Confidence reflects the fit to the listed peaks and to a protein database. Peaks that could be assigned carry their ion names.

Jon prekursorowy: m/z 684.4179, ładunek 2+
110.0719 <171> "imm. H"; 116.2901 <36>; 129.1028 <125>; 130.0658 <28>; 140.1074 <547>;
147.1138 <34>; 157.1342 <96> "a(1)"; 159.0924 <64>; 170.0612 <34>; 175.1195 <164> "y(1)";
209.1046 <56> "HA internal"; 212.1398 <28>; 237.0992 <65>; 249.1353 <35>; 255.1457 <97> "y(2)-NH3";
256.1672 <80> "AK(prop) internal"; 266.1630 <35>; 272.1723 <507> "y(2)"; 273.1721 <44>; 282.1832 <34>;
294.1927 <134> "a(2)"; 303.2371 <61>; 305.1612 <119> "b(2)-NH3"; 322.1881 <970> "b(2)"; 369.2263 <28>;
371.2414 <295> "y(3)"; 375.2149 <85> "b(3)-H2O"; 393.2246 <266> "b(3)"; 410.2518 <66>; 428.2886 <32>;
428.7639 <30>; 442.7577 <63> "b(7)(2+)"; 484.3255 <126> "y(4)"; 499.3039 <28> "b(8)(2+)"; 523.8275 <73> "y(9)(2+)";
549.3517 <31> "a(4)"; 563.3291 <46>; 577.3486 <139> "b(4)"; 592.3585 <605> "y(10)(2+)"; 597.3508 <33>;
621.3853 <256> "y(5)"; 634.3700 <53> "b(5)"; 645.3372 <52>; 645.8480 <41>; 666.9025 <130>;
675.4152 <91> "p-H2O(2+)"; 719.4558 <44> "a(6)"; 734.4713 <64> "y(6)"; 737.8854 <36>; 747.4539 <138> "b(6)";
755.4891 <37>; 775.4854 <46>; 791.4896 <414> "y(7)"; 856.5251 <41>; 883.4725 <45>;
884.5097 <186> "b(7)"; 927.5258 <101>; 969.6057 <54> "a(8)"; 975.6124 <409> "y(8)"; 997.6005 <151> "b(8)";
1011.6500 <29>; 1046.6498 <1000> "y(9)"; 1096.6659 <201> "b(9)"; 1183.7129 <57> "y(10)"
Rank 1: K(prop)HAK(prop)GLHIVPR (fair); else (prop)-KHAK(prop)GLHIVPR (speculative)
The doubt is over which residue is modified.
Taxon: Homo sapiens

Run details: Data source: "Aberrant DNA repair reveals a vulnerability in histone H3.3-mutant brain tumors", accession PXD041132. The sample was obtained from Homo sapiens. The sample: strain: U2OS; material: cells (histone gel bands from total extract). Proteolysis: trypsin. For these measurements the instrument was Q Exactive HF and fragmentation was done by HCD.